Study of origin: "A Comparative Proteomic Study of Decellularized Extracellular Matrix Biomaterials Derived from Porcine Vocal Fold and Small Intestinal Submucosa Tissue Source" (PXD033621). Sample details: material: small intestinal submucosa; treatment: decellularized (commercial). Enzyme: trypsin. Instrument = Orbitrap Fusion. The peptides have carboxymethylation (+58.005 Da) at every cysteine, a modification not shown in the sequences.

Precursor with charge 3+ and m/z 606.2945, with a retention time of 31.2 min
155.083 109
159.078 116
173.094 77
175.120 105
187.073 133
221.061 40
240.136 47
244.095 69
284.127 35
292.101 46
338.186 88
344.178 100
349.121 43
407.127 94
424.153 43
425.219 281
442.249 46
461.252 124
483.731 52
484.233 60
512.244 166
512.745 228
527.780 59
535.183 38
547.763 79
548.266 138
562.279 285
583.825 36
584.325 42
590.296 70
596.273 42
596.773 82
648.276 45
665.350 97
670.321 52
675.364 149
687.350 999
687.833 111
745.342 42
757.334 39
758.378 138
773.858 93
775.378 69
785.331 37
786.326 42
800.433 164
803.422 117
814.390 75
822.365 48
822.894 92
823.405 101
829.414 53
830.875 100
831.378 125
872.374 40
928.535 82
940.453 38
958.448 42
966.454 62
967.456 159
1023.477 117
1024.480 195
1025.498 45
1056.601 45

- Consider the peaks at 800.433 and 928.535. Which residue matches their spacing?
  Spacing 128.102 -> lysine (K), residue mass 128.095.

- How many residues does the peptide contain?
  The peptide has 17 residues.

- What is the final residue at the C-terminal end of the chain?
  Arginine (R)

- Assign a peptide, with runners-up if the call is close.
    ATEGEGSEQKIPEATNR, 99%

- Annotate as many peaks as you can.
  155.083 (b2-H2O), 173.094 (b2), 175.120 (y1), 244.095 (internal GEG), 284.127 (b3-H2O), 344.178 (y6++), 461.252 (y4), 590.296 (y5), 665.350 (y12++), 670.321 (y6-NH3), 687.350 (y6), 758.378 (y14++), 800.433 (y7), 814.390 (y15-NH3++), 822.894 (y15++), 928.535 (y8), 1056.601 (y9)